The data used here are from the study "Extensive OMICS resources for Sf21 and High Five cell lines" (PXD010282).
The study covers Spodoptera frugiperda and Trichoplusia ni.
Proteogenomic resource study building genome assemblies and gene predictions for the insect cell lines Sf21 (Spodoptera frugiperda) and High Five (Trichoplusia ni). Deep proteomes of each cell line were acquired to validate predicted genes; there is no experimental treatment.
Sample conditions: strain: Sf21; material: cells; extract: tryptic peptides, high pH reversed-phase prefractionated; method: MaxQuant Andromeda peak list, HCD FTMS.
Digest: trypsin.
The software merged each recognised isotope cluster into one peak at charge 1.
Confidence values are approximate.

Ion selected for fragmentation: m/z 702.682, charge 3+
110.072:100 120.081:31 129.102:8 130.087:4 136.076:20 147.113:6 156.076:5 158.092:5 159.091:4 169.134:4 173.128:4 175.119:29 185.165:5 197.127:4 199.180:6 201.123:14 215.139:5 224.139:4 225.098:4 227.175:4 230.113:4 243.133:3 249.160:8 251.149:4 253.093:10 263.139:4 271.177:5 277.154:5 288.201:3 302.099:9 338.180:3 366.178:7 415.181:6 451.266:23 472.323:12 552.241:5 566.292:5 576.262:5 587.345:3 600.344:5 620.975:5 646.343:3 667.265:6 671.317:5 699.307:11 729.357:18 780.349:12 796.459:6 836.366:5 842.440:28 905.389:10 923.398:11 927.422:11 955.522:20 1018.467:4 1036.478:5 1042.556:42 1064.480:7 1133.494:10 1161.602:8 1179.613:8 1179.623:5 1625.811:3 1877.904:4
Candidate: N[+0.9840]LHDGELFHSILYDYIR 0.95
Modified residues: deamidation on N1
Calculated monoisotopic mass: 2105.0218 Da
Intensity explained: 77%
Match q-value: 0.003
Observed mass: 2105.024 Da
Peak annotations: y(1) at 175.119 | y(2) at 288.201 | y(3) at 451.266 | y(4) at 566.292 | y(5) at 729.357 | y(6) at 842.440 | y(7) at 955.522 | y(8) at 1042.556 | y(9) at 1179.613 | y(13) at 1625.811 | y(15) at 1877.904 | b(3) at 366.178 | b(6) at 667.265 | b(7) at 780.349 | b(8) at 927.422 | b(9) at 1064.480 | b(10)^2 at 576.262 | y(1)-NH3 at 158.092 | y(2)-NH3 at 271.177 | y(9)-H2O at 1161.602 | b(10)-H2O at 1133.494 | a(2) at 201.123 | a(3) at 338.180 | a(9) at 1036.478 | internal IL-CO at 199.180 | internal EL-CO at 215.139 | internal HS at 225.098 | internal IL at 227.175 | internal EL at 243.133 | internal LY-CO at 249.160 | internal LH at 251.149 | internal HD at 253.093 | internal LY at 277.154 | internal DGE at 302.099 | internal DGEL at 415.181 | imm. H at 110.072 | imm. F at 120.081 | imm. Y at 136.076